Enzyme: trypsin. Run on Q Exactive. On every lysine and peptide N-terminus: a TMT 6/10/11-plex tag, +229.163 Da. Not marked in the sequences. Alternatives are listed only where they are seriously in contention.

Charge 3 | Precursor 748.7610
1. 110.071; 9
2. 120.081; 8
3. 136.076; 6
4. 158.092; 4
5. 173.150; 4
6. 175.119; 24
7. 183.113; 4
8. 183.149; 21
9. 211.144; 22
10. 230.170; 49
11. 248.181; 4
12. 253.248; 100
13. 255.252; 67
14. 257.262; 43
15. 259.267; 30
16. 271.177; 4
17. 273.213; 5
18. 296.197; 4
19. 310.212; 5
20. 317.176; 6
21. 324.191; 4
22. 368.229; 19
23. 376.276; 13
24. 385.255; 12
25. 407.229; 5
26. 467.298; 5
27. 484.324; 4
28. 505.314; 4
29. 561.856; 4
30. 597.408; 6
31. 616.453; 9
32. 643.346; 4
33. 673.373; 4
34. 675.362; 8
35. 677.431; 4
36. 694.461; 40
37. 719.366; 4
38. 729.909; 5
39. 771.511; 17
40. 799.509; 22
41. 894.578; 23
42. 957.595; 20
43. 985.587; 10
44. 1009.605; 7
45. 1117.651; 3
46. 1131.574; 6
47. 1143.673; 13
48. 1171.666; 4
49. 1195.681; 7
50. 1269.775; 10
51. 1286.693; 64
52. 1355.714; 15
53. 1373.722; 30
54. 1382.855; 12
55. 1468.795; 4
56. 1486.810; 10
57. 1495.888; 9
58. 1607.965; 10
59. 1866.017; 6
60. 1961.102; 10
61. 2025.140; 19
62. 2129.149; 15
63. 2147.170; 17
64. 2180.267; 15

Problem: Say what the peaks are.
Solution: y1-NH3 = 158.092; y1 = 175.119; tag ion = 230.170; y2-NH3 = 271.177; y3-NH3 = 368.229; y3 = 385.255; y4-NH3 = 467.298; y4 = 484.324; y5 = 597.408; y6-NH3 = 677.431; y6 = 694.461; b7++ = 719.366; b3-CH4SO = 799.509; y8 = 894.578; b4-CH4SO = 985.587; y9 = 1009.605; b5-CH4SO = 1171.666; y10 = 1195.681; b6-CH4SO = 1286.693; b7-CH4SO = 1373.722; b8-CH4SO = 1486.810

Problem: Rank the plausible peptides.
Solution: M[+15.9949]KEWWDSIPIVPIR (almost certain, 99%)